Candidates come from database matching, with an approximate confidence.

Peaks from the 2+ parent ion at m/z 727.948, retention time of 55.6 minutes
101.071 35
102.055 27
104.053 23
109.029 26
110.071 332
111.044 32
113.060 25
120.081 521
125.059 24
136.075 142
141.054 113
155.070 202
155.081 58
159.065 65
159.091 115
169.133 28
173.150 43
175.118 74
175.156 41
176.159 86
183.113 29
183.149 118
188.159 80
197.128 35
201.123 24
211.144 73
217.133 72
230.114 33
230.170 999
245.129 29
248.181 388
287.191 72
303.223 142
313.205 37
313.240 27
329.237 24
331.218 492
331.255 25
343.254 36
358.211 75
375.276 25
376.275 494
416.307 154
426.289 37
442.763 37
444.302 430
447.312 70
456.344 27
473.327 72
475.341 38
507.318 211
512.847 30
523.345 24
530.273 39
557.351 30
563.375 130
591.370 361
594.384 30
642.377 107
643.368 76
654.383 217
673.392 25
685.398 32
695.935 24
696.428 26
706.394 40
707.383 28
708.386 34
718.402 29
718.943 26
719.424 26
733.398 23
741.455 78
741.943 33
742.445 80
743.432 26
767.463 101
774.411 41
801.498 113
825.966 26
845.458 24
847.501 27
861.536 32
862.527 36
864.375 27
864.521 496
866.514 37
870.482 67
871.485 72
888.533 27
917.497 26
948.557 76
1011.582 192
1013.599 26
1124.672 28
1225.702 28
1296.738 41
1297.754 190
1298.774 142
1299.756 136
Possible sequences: {"[TMT6plex]-TIFPLFMK[TMT6plex]": "99%"}
PTMs: a TMT 6/10/11-plex tag on the N-terminus and a TMT 6/10/11-plex tag on K8; Explained intensity: 54%; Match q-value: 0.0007; Organism: Homo sapiens; Precursor neutral mass: 1453.881 Da
Marked peaks:
Imm-M 104.053
Imm-F 120.081
internal-PL-CO 183.149
internal-PL 211.144
internal-FP-CO 217.133
cleaved tag 230.170
internal-FP 245.129
a1 303.223
b1 331.218
internal-IFP 358.211
y1 376.275
a2 416.307
b2-H2O 426.289
b2 444.302
y2 507.318
a3 563.375
b3 591.370
y3 654.383
precursor-H2O++ 718.943
y4 767.463
y5-NH3 847.501
y5 864.521
y6 1011.582
y7 1124.672

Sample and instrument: The sample is from Homo sapiens. Sample details: run type: fraction series; material: synovial tissue; mixed groups: rheumatoid arthritis pools and osteoarthritis pools; extract: high pH reversed-phase peptide fraction. The protease here was trypsin. MS/MS on Q Exactive, fragmentation by HCD.